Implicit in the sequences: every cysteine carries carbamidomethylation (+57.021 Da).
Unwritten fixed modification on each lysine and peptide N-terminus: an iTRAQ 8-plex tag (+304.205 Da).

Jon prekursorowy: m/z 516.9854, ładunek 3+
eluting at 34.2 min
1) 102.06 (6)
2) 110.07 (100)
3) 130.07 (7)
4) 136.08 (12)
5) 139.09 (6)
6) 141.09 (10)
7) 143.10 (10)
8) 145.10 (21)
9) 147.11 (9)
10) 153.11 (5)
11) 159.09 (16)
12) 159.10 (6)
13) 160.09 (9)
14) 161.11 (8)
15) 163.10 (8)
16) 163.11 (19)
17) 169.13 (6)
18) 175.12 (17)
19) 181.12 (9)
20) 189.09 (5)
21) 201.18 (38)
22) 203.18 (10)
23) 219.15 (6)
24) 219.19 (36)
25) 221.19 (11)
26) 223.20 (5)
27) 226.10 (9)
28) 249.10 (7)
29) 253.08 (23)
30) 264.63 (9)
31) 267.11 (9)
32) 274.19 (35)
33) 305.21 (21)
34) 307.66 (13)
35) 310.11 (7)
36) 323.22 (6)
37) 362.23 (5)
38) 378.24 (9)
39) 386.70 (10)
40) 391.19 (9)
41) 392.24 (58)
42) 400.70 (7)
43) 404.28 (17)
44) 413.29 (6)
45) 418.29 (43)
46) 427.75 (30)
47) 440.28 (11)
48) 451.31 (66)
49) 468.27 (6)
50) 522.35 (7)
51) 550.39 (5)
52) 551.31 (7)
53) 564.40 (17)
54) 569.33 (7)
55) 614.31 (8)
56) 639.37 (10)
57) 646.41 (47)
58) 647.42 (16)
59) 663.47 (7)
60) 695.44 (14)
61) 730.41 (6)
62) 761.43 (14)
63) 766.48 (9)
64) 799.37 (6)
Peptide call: LVEHAMIK (99%)
Elemental formula: C56[13C]14H121N17[15N]2O17S
Calculated mass: 1547.9319 Da
Explained intensity: 45%
Backbone bonds with an ion: 6 of 7
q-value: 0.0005
Species: Penaeus vannamei
Observed mass: 1547.934 Da
Order not shown by the fragments: V2-E3
Peak annotations:
  102.06 immonium E
  110.07 immonium H
  249.10 int. EH-18
  267.11 int. EH
  274.19 y(2)-17^2
  392.24 b(4)^2
  418.29 b(1)
  427.75 b(5)^2
  451.31 y(1)
  564.40 y(2)
  646.41 b(3)
  695.44 y(3)
  766.48 y(4)

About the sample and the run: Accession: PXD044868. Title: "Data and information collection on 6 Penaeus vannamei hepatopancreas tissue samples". The sample under study is from Penaeus vannamei. The digesting enzyme was trypsin. The instrument in this experiment was Q Exactive HF.